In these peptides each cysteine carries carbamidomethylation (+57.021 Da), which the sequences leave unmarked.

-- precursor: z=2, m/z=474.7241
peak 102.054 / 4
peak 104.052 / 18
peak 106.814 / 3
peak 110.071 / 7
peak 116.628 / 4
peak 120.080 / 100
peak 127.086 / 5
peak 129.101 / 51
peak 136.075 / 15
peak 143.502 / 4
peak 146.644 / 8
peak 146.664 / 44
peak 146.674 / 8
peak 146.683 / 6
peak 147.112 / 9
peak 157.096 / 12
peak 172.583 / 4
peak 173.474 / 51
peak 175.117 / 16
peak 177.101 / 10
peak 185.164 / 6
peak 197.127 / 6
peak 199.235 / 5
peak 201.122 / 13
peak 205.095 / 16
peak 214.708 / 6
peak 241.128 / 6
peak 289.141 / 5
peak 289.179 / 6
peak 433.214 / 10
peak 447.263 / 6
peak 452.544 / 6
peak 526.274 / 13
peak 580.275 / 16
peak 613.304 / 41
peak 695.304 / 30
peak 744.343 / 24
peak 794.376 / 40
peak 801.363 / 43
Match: FGMSGFFR (confident, 99%)
Modifications: none | Error: +1.4 ppm | Cleavages seen: 5 of 7
Assigned peaks: 175.117 is y1 | 526.274 is y4 | 613.304 is y5 | 744.343 is y6 | 801.363 is y7 | 205.095 is b2 | 177.101 is a2 | 104.052 is imm(M) | 120.080 is imm(F)

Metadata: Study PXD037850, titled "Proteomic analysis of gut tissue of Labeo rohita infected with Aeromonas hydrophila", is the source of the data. The sample derives from Labeo rohita. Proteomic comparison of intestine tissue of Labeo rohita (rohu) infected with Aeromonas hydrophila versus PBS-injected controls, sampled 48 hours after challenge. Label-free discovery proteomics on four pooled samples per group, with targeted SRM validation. Sample conditions: material: intestine tissue; treatment: vehicle (PBS injection); time: 48 hours post infection. Protein digestion was performed with trypsin. Run on Orbitrap Fusion, fragmented with HCD.